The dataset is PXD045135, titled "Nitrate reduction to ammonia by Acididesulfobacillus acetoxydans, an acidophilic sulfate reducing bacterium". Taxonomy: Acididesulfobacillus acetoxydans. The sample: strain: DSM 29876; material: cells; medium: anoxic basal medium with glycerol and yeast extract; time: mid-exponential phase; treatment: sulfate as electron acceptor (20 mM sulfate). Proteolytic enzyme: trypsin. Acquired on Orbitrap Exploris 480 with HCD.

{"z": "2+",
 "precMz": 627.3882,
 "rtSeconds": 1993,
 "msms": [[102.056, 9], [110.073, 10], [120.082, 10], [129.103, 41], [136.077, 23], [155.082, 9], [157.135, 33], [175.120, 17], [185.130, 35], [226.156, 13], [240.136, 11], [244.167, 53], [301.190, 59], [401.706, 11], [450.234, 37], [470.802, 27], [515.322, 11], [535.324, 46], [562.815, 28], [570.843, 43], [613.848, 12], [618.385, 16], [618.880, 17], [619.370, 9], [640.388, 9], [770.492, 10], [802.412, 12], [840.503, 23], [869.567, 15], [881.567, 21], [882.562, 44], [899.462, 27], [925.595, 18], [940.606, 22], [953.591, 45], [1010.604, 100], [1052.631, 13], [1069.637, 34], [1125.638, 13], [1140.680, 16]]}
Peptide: ALELILSRNPK
Reliability: more likely than not
Other possibilities: LAELILSRNPK (less likely)
The peaks leave doubt about the order of one residue pair.
Fragment annotation, assuming the first:
m/z 102.06: E immonium
m/z 129.10: y1-H2O
m/z 157.14: a2
m/z 185.13: b2
m/z 226.16: y2-H2O
m/z 244.17: y2
m/z 470.80: y8++
m/z 535.32: y9++
m/z 618.39: precursor-H2O++
m/z 940.61: y8
m/z 1010.60: b9
m/z 1069.64: y9